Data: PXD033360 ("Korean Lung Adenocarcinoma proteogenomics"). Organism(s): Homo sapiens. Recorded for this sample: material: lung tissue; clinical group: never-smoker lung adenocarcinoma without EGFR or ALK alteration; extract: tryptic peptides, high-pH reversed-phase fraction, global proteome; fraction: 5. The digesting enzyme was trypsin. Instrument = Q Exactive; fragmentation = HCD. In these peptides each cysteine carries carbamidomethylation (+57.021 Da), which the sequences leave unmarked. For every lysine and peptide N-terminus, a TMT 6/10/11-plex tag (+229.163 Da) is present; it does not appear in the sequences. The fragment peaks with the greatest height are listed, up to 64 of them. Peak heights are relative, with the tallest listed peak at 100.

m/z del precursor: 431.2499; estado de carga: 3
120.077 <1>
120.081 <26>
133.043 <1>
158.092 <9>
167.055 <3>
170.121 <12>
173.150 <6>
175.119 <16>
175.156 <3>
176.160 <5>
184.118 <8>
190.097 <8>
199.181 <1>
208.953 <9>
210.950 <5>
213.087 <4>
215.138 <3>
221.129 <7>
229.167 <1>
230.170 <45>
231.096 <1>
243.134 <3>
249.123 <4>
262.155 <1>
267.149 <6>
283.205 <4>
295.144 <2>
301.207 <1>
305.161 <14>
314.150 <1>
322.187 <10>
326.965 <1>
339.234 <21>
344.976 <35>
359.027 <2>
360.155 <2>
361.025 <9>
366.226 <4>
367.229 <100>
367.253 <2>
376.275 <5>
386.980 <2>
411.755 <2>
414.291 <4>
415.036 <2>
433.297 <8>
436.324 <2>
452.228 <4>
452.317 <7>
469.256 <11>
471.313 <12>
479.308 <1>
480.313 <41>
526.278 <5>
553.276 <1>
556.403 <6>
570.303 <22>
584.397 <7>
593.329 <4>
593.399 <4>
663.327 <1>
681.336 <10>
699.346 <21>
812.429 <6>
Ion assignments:
y1 175.119
y2 322.187
y3 469.256
y4 570.303
y5 699.346
y6 812.429
b1 367.229
b1^2+ 184.118
b2 480.313
b3 593.399
y1-NH3 158.092
y2-NH3 305.161
y3-NH3 452.228
y4-NH3 553.276
y5-H2O 681.336
a1 339.234
a2 452.317
ET-H2O internal 213.087
LE-CO internal 215.138
TF-CO internal 221.129
ET internal 231.096
LE internal 243.134
TF internal 249.123
FF-CO internal 267.149
FF internal 295.144
imm(F) 120.081
tag ion 230.170
First choice: HLLETFFR (confident)
Mods: only the fixed ones; Precursor mass error: -0.7 ppm; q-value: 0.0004; Taxon: Homo sapiens; Order not shown by the fragments: none